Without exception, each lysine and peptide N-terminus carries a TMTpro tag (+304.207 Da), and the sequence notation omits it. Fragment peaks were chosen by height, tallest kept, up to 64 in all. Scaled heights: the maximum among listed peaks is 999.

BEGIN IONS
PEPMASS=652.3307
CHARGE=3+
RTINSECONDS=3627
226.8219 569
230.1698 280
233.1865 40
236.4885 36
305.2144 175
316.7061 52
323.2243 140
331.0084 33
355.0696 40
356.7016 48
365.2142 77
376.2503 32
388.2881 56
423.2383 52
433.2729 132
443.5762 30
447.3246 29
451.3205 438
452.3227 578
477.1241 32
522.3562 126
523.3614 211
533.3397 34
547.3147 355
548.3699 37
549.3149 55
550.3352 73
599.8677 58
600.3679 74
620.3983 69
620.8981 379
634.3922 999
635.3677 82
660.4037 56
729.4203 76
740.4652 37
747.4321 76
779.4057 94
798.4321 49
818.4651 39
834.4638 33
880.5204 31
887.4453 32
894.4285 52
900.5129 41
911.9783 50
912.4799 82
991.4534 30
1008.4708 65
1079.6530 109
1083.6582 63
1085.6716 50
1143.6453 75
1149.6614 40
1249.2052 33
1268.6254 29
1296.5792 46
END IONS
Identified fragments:
549.3149,y4
779.4057,y6 +TE
894.4285,y7 +D
1008.4708,y8 +N
433.2729,b1 +Q
547.3147,b2 +N
660.4037,b3 +L
747.4321,b4 +S
818.4651,b5 +A
991.4534,y8-NH3
729.4203,b4-H2O
305.2144,cleaved tag
Candidate sequences:
* QNLSAENDTENFLR | near certain
Modifications: only the fixed ones
Formula: C76[13C]7H132N22[15N]2O30
Theoretical neutral mass: 1953.9717 Da
Share of listed intensity explained: 18%
Bond coverage: 9 of 13
Protein: 2Fe-2S ferredoxin-type domain-containing protein (Bd0372, Q6MQT8)
Protein's organism: Bdellovibrio bacteriovorus
Precursor neutral mass: 1953.970 Da
Order not shown by the fragments: T9-E10, N11-R14

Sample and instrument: Source species: Bdellovibrio bacteriovorus HD100. Conditions of this sample: strain: HD100 and K-12 MG1655; material: cell pellet; genotype: wild type; medium: Ca/HEPES buffer. Peptides were generated by digestion with trypsin. Instrument: Orbitrap Fusion Lumos.